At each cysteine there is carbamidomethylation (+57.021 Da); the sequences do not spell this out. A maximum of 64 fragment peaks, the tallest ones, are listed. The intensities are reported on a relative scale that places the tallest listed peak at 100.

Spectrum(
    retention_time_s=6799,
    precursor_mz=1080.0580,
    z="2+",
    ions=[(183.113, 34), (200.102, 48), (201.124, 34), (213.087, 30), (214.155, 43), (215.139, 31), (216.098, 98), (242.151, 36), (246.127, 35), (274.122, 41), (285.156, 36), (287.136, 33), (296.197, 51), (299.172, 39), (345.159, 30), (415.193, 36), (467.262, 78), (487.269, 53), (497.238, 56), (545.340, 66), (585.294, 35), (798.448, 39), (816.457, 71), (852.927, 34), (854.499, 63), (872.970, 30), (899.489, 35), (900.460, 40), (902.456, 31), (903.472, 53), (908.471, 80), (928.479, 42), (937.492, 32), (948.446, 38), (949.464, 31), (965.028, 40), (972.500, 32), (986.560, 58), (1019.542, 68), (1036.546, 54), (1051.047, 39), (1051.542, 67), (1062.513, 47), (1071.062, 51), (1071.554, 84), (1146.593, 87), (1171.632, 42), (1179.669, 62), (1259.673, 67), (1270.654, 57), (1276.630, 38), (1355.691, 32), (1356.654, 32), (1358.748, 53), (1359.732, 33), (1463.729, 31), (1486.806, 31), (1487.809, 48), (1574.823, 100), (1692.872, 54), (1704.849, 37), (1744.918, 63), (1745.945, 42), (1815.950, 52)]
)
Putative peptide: SGAAQGLSEVLCGLGVDRLEK (prob. 99%)
Modifications: only the fixed ones
Molecular formula: C90H155N27O32S
Error: -1.7 ppm
Intensity explained: 40%
Bonds covered: 12 of 20
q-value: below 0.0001
Protein's organism: Nematostella vectensis
Neutral mass: 2158.101 Da
Order not fixed by the main ion series: G2-A3, G6-L7, G13-L14, G15-D17, R18-K21
Explained peaks: 200.10 = internal-GAA | 216.10 = b3 | 287.14 = b4 | 299.17 = internal-QGL | 415.19 = b5 | 545.34 = y4 | 585.29 = b7 | 798.45 = y7-H2O | 816.46 = y7 | 872.97 = y16++ | 928.48 = y17-NH3++ | 972.50 = y18++ | 986.56 = y9 | 1036.55 = y20++ | 1071.06 = precursor-H2O++ | 1071.55 = precursor-NH3++ | 1146.59 = y10 | 1259.67 = y11 | 1358.75 = y12 | 1487.81 = y13 | 1574.82 = y14 | 1744.92 = y16

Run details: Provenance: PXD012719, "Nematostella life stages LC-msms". The specimen is from Nematostella vectensis. The digestion used trypsin. Fragmentation: HCD; instrument: Q Exactive.